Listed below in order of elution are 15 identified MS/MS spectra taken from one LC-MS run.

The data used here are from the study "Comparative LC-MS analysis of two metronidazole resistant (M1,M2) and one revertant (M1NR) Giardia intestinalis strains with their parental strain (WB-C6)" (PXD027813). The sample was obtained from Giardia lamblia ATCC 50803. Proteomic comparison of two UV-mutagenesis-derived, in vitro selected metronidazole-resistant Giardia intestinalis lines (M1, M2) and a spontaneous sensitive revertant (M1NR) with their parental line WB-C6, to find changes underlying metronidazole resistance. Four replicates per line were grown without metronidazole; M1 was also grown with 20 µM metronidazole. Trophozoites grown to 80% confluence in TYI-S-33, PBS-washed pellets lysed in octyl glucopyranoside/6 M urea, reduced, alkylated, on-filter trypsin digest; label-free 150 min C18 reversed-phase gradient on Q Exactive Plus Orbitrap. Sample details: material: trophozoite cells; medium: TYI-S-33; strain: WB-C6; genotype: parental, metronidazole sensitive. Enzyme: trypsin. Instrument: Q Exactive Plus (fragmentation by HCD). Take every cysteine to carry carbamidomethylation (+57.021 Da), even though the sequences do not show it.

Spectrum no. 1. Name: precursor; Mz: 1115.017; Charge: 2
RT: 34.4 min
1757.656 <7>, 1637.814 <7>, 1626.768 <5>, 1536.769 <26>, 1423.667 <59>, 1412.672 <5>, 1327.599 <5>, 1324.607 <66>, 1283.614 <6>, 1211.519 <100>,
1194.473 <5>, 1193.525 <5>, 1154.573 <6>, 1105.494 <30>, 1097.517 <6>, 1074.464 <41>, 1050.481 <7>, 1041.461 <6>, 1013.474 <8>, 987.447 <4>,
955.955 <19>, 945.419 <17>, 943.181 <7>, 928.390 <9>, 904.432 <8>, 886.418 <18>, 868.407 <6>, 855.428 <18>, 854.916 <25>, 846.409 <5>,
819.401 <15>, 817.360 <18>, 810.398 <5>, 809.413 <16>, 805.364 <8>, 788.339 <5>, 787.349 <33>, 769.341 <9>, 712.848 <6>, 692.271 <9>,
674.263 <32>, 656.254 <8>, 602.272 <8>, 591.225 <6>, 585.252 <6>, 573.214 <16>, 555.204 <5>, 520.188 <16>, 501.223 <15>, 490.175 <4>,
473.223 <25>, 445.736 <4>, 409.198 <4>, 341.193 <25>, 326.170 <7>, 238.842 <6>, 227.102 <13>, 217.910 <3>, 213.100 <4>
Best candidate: TTDSDATIVIHEQSQTCHGK with an M+1 precursor (prob. 0.99)
PTMs: only the fixed ones
Annotated peaks: 341.193 (y3), 501.223 (y4), 520.188 (b5), 573.214 (b6-18), 585.252 (y5-17), 591.225 (b6), 602.272 (y5), 674.263 (b7-18), 692.271 (b7), 787.349 (b8-18), 805.364 (b8), 810.398 (y14-18^2+), 817.360 (y7), 819.401 (y14^2+), 846.409 (y15-17^2+), 854.916 (y15^2+), 886.418 (b9-18), 904.432 (b9), 928.390 (y8-17), 945.419 (y8), 955.955 (y17^2+), 1013.474 (y18^2+), 1041.461 (b19^2+), 1074.464 (y9), 1105.494 (precursor-18^2+), 1154.573 (b11), 1193.525 (y10-18), 1211.519 (y10), 1283.614 (b12), 1324.607 (y11), 1423.667 (y12), 1536.769 (y13), 1626.768 (b15), 1637.814 (y14)

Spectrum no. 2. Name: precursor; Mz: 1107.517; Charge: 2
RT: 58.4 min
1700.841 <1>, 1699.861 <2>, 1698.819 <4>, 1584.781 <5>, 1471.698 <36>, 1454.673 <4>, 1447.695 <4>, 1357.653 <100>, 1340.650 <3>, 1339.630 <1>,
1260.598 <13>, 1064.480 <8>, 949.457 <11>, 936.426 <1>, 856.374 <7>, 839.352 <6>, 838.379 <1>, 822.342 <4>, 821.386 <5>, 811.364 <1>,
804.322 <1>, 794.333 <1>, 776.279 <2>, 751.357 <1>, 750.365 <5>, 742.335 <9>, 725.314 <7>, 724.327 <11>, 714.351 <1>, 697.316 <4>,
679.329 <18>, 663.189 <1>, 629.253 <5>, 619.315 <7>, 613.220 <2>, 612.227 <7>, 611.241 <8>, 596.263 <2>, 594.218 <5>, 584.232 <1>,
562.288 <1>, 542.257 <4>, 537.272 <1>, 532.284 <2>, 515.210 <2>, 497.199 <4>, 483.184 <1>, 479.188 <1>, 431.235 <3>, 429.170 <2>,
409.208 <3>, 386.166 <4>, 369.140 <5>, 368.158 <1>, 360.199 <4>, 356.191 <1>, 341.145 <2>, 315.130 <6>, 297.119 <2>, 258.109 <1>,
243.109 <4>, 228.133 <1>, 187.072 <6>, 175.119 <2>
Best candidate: EAGEQNINPPVDQAMSTAGGAR with an M+1 precursor (prob. 0.98)
PTMs: none
Annotated peaks: 175.119 (y1), 187.072 (int GE), 228.133 (int NI), 243.109 (int QN), 258.109 (b3), 297.119 (int GEQ-18), 315.130 (int GEQ), 356.191 (int QNI), 360.199 (y4), 369.140 (b4-18), 386.166 (int AGEQ), 409.208 (int PPVD), 429.170 (int GEQN), 431.235 (y5), 497.199 (b5-18), 515.210 (b5), 532.284 (y6), 611.241 (b6-18), 612.227 (b6-17), 619.315 (y7), 629.253 (b6), 679.329 (y14^2+), 724.327 (b7-18), 725.314 (b7-17), 742.335 (b7), 750.365 (y8), 821.386 (y9), 838.379 (b8-18), 839.352 (b8-17), 856.374 (b8), 949.457 (y10), 1064.480 (y11), 1260.598 (y13), 1339.630 (y14-18), 1357.653 (y14), 1454.673 (y15-17), 1471.698 (y15), 1584.781 (y16), 1698.819 (y17)

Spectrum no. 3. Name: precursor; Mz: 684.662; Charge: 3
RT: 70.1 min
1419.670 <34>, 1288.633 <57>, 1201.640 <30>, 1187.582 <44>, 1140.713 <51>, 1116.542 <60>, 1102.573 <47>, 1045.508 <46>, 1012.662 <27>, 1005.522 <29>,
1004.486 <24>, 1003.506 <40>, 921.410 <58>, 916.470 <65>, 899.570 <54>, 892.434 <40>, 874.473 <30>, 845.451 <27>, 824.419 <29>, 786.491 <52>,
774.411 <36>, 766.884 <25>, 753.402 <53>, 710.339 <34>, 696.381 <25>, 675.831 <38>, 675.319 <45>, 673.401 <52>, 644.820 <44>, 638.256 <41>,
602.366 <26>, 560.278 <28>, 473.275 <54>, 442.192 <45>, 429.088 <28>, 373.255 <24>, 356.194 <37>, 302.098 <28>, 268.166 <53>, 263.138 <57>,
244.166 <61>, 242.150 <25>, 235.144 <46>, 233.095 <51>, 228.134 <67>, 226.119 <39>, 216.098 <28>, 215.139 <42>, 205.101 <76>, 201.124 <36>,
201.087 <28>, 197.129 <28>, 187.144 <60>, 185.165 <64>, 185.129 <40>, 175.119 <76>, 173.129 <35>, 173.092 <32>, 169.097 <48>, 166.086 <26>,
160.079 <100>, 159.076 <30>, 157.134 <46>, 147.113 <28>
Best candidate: MTGGTALMTAAEYGHADVVR with an M+1 precursor (prob. 0.99)
PTMs: none
Annotated peaks: 175.119 (y1), 205.101 (a2), 216.098 (int TGG), 233.095 (b2), 373.255 (y3), 644.820 (y12^2+), 696.381 (y6), 710.339 (y13^2+), 753.402 (y7), 766.884 (y14^2+), 916.470 (y8), 1045.508 (y9), 1116.542 (y10), 1187.582 (y11), 1288.633 (y12), 1419.670 (y13)

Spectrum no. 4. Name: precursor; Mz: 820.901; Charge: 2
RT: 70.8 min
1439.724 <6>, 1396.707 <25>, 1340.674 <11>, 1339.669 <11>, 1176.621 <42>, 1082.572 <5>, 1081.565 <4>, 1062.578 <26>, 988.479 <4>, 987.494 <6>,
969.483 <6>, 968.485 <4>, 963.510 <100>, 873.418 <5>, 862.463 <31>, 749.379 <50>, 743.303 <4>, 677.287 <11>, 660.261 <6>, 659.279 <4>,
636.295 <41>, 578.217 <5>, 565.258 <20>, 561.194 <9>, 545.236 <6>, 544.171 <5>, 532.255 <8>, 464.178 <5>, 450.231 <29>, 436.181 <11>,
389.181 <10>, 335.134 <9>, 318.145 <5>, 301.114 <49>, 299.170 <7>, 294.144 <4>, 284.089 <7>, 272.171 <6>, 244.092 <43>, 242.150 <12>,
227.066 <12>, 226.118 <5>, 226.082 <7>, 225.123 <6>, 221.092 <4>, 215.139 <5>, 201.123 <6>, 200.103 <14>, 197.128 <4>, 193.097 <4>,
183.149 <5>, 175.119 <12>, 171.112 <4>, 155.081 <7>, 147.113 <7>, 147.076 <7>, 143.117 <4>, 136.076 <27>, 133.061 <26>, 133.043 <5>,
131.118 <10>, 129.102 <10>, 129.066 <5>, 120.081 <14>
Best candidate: DQGYNVTLLADSTSR with an M+1 precursor (prob. 0.99)
PTMs: none
Annotated peaks: 136.076 (imm. Y), 175.119 (y1), 193.097 (int GY-28), 197.128 (int TL-18), 201.123 (int VT), 215.139 (int TL), 221.092 (int GY), 226.082 (b2-18), 227.066 (b2-17), 244.092 (b2), 284.089 (b3-17), 301.114 (b3), 335.134 (int GYN), 436.181 (a4), 450.231 (y4), 464.178 (b4), 561.194 (b5-17), 565.258 (y5), 578.217 (b5), 636.295 (y6), 659.279 (b6-18), 660.261 (b6-17), 677.287 (b6), 749.379 (y7), 862.463 (y8), 873.418 (b8-18), 963.510 (y9), 1062.578 (y10), 1176.621 (y11), 1396.707 (y13)

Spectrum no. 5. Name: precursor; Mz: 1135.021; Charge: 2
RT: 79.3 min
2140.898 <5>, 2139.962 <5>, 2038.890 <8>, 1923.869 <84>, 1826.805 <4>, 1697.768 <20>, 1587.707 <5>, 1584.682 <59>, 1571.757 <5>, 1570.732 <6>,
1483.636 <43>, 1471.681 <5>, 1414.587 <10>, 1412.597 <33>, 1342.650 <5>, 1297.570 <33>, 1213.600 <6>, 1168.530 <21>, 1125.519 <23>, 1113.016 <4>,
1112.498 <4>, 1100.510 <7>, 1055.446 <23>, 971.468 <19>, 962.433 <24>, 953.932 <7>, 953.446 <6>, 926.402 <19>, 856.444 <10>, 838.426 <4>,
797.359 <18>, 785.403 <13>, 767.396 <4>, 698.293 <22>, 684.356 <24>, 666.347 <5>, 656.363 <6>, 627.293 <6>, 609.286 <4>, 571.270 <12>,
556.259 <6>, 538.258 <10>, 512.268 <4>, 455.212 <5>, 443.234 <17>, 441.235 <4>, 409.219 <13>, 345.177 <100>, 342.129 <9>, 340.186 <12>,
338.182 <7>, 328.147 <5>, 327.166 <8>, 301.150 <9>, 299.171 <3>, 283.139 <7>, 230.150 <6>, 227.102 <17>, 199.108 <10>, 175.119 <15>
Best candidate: KTDPELTADELEEVCEAYR with an M+1 precursor (prob. 0.99)
PTMs: only the fixed ones
Annotated peaks: 175.119 (y1), 199.108 (int PE-28), 227.102 (int PE), 230.150 (b2), 327.166 (b3-18), 328.147 (b3-17), 338.182 (y2), 340.186 (int PEL), 342.129 (int DPE), 345.177 (b3), 409.219 (y3), 441.235 (int PELT), 455.212 (int DPEL), 512.268 (int PELTA), 538.258 (y4), 571.270 (b5), 656.363 (a6), 666.347 (b6-18), 684.356 (b6), 698.293 (y5), 767.396 (b7-18), 785.403 (b7), 797.359 (y6), 838.426 (b8-18), 856.444 (b8), 926.402 (y7), 962.433 (y16^2+), 971.468 (b9), 1055.446 (y8), 1100.510 (b10), 1125.519 (precursor-18^2+), 1168.530 (y9), 1213.600 (b11), 1297.570 (y10), 1412.597 (y11), 1471.681 (b13), 1483.636 (y12), 1584.682 (y13), 1697.768 (y14), 1826.805 (y15), 1923.869 (y16), 2038.890 (y17)

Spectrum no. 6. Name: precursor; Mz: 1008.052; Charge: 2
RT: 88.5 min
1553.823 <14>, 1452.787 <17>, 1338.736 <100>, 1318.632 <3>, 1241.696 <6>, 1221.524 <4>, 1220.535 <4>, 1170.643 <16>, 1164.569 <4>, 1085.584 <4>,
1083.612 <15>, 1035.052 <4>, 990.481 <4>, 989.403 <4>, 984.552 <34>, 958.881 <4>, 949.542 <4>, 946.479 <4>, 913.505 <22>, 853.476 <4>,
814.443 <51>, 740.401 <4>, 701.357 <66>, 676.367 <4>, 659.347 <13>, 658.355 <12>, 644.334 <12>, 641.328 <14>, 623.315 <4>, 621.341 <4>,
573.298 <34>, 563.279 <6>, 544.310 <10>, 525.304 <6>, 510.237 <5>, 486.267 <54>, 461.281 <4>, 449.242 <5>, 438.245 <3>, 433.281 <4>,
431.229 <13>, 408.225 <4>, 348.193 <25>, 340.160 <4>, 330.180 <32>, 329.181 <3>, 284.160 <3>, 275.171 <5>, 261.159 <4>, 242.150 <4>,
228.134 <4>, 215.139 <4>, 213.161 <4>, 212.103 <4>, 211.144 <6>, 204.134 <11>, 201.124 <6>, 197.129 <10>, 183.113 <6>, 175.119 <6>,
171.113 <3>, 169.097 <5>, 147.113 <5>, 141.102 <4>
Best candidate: LSFLTNPASVAVIGASPNAGK with an M+1 precursor (prob. 0.99)
PTMs: none
Annotated peaks: 141.102 (int PA-28), 147.113 (y1), 169.097 (int PA), 171.113 (int VA), 183.113 (b2-18), 197.129 (int LT-18), 201.124 (b2), 204.134 (y2), 212.103 (int NP), 213.161 (int VI), 215.139 (int LT), 242.150 (int IGA), 261.159 (int FL), 275.171 (y3), 329.181 (int LTN), 330.180 (b3-18), 340.160 (int PNAG), 348.193 (b3), 433.281 (a4), 449.242 (int SFLT), 461.281 (b4), 486.267 (y5), 525.304 (int PASVAV), 544.310 (b5-18), 573.298 (y6), 621.341 (y14^2+), 644.334 (y7), 658.355 (b6-18), 659.347 (b6-17), 676.367 (b6), 701.357 (y8), 814.443 (y9), 913.505 (y10), 984.552 (y11), 1083.612 (y12), 1170.643 (y13), 1241.696 (y14), 1338.736 (y15), 1452.787 (y16), 1553.823 (y17)

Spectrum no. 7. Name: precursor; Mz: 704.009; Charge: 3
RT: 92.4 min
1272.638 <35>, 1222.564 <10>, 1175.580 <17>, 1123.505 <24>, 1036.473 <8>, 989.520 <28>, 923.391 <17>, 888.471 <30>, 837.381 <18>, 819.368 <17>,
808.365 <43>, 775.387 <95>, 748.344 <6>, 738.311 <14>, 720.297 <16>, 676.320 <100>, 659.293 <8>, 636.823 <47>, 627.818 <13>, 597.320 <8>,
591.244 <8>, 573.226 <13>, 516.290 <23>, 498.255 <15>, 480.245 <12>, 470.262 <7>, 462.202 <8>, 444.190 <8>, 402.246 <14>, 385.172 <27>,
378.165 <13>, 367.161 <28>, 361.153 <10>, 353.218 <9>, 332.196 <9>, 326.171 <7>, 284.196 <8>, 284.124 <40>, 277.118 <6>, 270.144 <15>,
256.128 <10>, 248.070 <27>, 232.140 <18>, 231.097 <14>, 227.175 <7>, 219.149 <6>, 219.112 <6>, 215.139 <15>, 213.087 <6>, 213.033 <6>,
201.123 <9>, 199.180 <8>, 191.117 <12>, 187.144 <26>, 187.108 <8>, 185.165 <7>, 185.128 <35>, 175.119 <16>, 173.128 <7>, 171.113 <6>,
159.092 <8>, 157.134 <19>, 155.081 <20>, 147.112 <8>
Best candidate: SCLTEFVPGETLVCNGLGR with an M+1 precursor (prob. 0.99)
PTMs: only the fixed ones
Annotated peaks: 155.081 (int PG), 171.113 (int GL), 175.119 (y1), 187.144 (int LT-28), 213.087 (int TE-18), 215.139 (int LT), 231.097 (int TE), 232.140 (y2), 248.070 (b2), 277.118 (int EF), 284.124 (int PGE), 361.153 (b3), 378.165 (int TEF), 385.172 (int PGET), 402.246 (y4), 444.190 (b4-18), 462.202 (b4), 498.255 (int PGETL), 516.290 (y5), 591.244 (b5), 597.320 (int PGETLV), 627.818 (y12-18^2+), 636.823 (y12^2+), 659.293 (y6-17), 676.320 (y6), 720.297 (b6-18), 738.311 (b6), 775.387 (y7), 819.368 (b7-18), 837.381 (b7), 888.471 (y8), 989.520 (y9), 1175.580 (y11), 1272.638 (y12)

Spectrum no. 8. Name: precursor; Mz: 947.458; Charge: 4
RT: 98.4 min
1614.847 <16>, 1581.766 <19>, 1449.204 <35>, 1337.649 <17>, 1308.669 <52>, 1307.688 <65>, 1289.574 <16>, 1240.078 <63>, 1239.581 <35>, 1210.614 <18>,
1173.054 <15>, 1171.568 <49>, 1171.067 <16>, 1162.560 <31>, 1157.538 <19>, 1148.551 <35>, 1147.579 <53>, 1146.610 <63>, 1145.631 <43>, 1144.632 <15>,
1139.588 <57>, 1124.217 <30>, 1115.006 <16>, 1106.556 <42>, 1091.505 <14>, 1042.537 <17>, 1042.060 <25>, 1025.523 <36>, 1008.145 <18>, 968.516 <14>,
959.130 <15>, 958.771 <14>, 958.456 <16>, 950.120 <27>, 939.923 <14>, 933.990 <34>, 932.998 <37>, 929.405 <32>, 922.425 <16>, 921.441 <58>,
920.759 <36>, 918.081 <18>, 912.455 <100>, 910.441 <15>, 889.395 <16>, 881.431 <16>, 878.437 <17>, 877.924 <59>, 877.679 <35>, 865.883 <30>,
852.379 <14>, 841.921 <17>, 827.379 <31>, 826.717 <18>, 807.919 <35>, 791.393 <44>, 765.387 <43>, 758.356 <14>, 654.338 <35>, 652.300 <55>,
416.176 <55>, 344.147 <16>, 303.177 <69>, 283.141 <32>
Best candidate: FMHSEEKPDTELEEFAHLGIHPANIFLYADGAR with an M+2 precursor (prob. 0.99)
PTMs: none
Annotated peaks: 283.141 (int PAN), 303.177 (y3), 416.176 (b3), 652.300 (y6), 654.338 (y12^2+), 765.387 (y7), 807.919 (y15^2+), 826.717 (b21^3+), 889.395 (b7), 912.455 (y8), 920.759 (b24^3+), 932.998 (y17^2+), 958.456 (b25^3+), 968.516 (y18^2+), 1025.523 (y9), 1042.060 (y19^2+), 1106.556 (y20^2+), 1139.588 (y10), 1162.560 (y21-17^2+), 1171.067 (y21^2+), 1171.568 (y21^2+ isotope), 1210.614 (y11), 1239.581 (b21^2+), 1240.078 (b21^2+ isotope), 1307.688 (y12), 1614.847 (y15)

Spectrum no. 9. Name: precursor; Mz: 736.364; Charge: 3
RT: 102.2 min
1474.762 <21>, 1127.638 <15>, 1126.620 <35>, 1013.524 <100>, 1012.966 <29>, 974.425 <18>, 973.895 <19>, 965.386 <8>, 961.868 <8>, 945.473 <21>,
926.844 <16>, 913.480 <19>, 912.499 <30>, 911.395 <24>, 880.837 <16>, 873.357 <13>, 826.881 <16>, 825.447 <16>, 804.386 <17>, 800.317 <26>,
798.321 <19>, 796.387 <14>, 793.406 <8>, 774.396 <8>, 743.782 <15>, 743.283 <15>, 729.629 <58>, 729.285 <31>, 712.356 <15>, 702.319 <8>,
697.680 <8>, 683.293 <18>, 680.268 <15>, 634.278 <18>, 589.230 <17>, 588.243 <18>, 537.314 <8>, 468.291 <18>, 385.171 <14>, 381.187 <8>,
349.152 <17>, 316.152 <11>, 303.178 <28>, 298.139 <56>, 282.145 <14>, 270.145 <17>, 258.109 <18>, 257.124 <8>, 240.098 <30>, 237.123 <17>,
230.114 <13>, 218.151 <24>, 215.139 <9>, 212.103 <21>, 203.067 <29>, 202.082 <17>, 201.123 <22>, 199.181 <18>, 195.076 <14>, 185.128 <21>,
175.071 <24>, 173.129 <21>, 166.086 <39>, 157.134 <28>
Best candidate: DSLSAEQSNFITSLEDHIAK with an M+2 precursor (prob. 0.90)
PTMs: none
Annotated peaks: 175.071 (a2), 201.123 (y2-17), 203.067 (b2), 218.151 (y2), 298.139 (b3-18), 316.152 (b3), 349.152 (int SNF), 385.171 (b4-18), 468.291 (y4), 712.356 (y6), 793.406 (y14-17^2+), 825.447 (y7), 945.473 (y17^2+), 1013.524 (y9), 1126.620 (y10), 1474.762 (y13)

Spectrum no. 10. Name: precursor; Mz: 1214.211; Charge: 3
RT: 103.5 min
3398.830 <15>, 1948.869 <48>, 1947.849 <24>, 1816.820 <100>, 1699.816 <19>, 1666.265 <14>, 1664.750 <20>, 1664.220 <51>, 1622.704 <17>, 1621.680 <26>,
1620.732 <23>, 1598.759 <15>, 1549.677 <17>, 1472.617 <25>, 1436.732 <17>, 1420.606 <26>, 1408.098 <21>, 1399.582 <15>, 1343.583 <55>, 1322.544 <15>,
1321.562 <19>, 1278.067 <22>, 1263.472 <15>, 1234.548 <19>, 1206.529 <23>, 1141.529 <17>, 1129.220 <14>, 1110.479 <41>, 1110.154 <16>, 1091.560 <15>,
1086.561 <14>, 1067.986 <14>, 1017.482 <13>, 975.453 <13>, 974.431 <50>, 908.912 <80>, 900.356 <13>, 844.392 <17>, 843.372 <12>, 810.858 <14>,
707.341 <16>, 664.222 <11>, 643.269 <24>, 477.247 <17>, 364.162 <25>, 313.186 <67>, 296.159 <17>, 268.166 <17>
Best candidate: QLAPTWEEMSGEFSVMPVAEVDCTTHTEICGK with an M+1 precursor (prob. 0.90)
PTMs: only the fixed ones
Annotated peaks: 268.166 (int PVA), 296.159 (b3-17), 313.186 (b3), 364.162 (y3), 477.247 (y4), 643.269 (int PTWEE), 707.341 (y6), 810.858 (y14^2+), 844.392 (y7), 908.912 (y16^2+), 974.431 (y17^2+), 1206.529 (y10), 1321.562 (y11), 1420.606 (y12), 1549.677 (y13), 1664.220 (y29^2+), 1816.820 (y16), 1947.849 (y17)

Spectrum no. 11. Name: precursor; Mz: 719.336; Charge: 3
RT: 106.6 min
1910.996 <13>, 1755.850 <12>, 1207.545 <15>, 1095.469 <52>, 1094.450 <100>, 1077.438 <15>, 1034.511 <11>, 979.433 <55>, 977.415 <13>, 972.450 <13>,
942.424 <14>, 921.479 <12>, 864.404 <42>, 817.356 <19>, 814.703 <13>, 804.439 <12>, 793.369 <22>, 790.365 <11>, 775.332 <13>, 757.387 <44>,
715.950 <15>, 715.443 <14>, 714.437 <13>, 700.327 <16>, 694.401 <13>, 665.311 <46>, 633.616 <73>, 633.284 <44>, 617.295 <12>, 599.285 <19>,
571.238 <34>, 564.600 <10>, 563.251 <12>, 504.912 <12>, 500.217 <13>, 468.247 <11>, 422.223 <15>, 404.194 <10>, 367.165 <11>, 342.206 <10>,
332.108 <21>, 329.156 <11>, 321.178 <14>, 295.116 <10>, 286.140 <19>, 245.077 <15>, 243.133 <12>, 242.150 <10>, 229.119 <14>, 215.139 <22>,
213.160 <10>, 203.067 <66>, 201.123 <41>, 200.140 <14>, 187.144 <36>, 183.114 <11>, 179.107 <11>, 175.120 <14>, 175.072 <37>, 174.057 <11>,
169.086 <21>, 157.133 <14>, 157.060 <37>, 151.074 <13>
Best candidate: MTVDAVMSLIDDAQDQTSSK with an M+1 precursor (prob. 0.90)
PTMs: none
Annotated peaks: 286.140 (int VDA), 321.178 (y3), 422.223 (y4), 500.217 (b5-18), 599.285 (b6-18), 617.295 (b6), 665.311 (y6), 793.369 (y7), 817.356 (b8-18), 864.404 (y8), 979.433 (y9), 1077.438 (y10-17), 1094.450 (y10), 1207.545 (y11)

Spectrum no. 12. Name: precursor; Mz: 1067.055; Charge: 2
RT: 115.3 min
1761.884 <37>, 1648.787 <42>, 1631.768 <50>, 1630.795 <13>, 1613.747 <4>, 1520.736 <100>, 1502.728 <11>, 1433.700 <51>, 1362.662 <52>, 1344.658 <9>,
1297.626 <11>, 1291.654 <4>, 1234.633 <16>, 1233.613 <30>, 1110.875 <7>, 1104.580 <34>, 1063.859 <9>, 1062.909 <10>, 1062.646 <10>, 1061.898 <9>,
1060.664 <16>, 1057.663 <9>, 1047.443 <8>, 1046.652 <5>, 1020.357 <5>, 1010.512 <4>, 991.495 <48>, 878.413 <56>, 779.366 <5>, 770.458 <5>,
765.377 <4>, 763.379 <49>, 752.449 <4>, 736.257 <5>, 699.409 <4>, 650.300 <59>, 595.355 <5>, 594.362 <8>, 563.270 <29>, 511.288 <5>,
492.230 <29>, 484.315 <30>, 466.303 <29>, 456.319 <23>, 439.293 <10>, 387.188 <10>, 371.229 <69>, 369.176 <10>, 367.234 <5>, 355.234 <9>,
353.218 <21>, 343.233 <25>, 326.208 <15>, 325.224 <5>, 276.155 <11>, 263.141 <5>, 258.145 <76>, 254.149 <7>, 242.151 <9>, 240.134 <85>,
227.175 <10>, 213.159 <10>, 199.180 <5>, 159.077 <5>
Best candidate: GTVLLQSAEELLDLSASEEK with an M+1 precursor (prob. 0.99)
PTMs: none
Annotated peaks: 159.077 (b2), 199.180 (int LL-28), 213.159 (int VL), 227.175 (int LL), 240.134 (b3-18), 242.151 (int LQ), 258.145 (b3), 276.155 (y2), 343.233 (a4), 353.218 (b4-18), 355.234 (int LLQ), 371.229 (b4), 387.188 (y3-18), 456.319 (a5), 466.303 (b5-18), 484.315 (b5), 492.230 (y4), 563.270 (y5), 594.362 (b6-18), 650.300 (y6), 699.409 (b7), 763.379 (y7), 878.413 (y8), 991.495 (y9), 1010.512 (b10-18), 1104.580 (y10), 1233.613 (y11), 1344.658 (y12-18), 1362.662 (y12), 1433.700 (y13), 1502.728 (y14-18), 1520.736 (y14), 1630.795 (y15-18), 1631.768 (y15-17), 1648.787 (y15), 1761.884 (y16)

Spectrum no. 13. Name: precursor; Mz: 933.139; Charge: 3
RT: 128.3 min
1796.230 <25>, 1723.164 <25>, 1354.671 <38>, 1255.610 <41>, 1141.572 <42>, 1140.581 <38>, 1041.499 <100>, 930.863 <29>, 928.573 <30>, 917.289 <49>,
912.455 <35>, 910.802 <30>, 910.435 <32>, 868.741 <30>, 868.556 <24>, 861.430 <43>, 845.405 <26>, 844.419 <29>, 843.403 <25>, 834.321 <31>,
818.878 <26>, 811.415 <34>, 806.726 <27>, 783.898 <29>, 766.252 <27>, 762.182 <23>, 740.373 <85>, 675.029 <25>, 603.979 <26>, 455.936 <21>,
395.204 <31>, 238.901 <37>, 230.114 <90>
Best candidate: LGFGTWQAPPEAVQTAVETALMTGYR with an M+3 precursor (prob. 0.90)
PTMs: none
Annotated peaks: 230.114 (int QT), 395.204 (y3), 740.373 (y6), 811.415 (y7), 843.403 (b8-18), 861.430 (b8), 910.435 (y17-17^2+), 912.455 (y8), 1041.499 (y9), 1140.581 (y10), 1255.610 (b12), 1354.671 (b13)

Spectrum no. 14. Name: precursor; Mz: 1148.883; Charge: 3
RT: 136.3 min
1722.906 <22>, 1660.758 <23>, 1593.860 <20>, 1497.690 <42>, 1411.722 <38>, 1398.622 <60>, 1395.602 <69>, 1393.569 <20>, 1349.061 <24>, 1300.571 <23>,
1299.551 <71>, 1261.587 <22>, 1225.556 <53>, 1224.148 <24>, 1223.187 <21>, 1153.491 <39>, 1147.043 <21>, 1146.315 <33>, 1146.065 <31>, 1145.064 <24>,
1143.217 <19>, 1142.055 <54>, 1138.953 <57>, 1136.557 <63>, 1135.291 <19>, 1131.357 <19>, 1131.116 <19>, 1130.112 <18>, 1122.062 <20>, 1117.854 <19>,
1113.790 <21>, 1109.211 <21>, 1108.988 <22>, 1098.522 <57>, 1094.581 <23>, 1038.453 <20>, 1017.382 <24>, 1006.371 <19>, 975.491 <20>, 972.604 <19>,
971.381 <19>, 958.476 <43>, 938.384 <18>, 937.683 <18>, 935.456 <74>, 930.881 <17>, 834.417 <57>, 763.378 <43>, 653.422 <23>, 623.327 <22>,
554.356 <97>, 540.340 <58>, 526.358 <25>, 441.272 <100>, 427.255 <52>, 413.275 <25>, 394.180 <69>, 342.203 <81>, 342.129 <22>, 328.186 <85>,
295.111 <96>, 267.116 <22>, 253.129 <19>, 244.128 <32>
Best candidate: LLDVLVPEDPSNFDDLYVVFDFMQTDMHK with an M+2 precursor (prob. 0.90)
PTMs: none
Annotated peaks: 328.186 (int LDV), 342.129 (int PED), 342.203 (b3), 413.275 (a4), 427.255 (int DVLV), 441.272 (b4), 526.358 (a5), 554.356 (b5), 653.422 (b6), 1299.551 (y10), 1395.602 (y23^2+), 1398.622 (y11), 1497.690 (y12), 1660.758 (y13)

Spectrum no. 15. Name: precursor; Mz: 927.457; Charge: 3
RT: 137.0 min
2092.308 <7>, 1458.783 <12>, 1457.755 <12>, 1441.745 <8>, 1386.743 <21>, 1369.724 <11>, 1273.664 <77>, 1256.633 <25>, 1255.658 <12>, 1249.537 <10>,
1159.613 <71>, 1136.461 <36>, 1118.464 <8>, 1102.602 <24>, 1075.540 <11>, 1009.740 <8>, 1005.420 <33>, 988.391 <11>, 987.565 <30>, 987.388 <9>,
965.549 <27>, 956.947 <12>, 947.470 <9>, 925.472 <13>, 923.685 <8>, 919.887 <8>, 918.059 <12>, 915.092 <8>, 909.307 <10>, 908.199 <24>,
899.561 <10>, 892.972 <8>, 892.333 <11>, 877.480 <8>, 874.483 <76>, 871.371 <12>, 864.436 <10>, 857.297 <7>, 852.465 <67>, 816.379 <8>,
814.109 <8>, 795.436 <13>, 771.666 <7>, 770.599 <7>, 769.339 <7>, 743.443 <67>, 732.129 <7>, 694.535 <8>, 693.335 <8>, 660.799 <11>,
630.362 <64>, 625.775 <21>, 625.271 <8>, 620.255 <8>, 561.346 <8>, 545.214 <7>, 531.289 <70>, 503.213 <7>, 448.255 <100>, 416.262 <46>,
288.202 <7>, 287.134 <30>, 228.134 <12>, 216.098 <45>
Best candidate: TNAMDETELMLAALNGDLMLVDQLR with an M+3 precursor (prob. 0.99)
PTMs: none
Annotated peaks: 216.098 (b2), 228.134 (int LN), 287.134 (b3), 288.202 (y2), 416.262 (y3), 531.289 (y4), 630.362 (y5), 743.443 (y6), 874.483 (y7), 892.333 (b8), 987.565 (y8), 988.391 (b9-17), 1005.420 (b9), 1102.602 (y9), 1136.461 (b10), 1159.613 (y10), 1249.537 (b11), 1255.658 (y11-18), 1256.633 (y11-17), 1273.664 (y11), 1369.724 (y12-17), 1386.743 (y12)